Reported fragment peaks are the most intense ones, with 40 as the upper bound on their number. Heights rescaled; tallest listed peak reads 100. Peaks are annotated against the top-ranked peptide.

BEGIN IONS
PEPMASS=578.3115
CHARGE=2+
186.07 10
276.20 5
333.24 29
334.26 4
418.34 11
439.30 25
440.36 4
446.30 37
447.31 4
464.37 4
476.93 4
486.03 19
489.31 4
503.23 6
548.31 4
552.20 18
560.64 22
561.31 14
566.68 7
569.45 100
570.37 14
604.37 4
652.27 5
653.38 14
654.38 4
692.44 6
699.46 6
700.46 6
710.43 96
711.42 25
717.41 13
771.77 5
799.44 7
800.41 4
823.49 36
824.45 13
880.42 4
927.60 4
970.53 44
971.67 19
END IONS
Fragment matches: 186.07 (b2), 276.20 (y2), 333.24 (b3), 418.34 (a4), 439.30 (y3), 440.36 (y3+i), 446.30 (b4), 447.31 (b4+i), 476.93 (y8-H2O^2), 486.03 (y8^2), 503.23 (b5), 552.20 (y4), 569.45 (precursor-H2O^2), 604.37 (b6), 653.38 (y5), 654.38 (y5+i), 692.44 (y6-H2O), 699.46 (b7-H2O), 700.46 (b7-NH3), 710.43 (y6), 711.42 (y6+i), 717.41 (b7), 823.49 (y7), 824.45 (y7+i), 880.42 (b8), 970.53 (y8), 971.67 (y8+i)
Proposed peptides:
1. GQFIGTIYTR (confidence 0.99)
Modifications: none | Elemental formula: C53H82N14O15 | Theoretical neutral mass: 1154.6084 Da | Error: +0.0 ppm | Cleavages seen: 7 of 9 | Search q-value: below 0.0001 | Residues whose order the peaks leave open: G1-Q2, T9-R10

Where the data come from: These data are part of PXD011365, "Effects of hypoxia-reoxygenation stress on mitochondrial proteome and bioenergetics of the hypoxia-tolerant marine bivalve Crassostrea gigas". Source species: Magallana gigas. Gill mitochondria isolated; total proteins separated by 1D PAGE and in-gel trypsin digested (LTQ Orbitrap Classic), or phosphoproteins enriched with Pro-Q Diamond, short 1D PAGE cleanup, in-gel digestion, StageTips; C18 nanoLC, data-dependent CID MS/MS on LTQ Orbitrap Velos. Recorded for this sample: material: gill mitochondria; extract: phosphoprotein-enriched mitochondrial proteins. Enzyme used for proteolysis: trypsin. The fragment scans are low resolution (about ±0.5 m/z).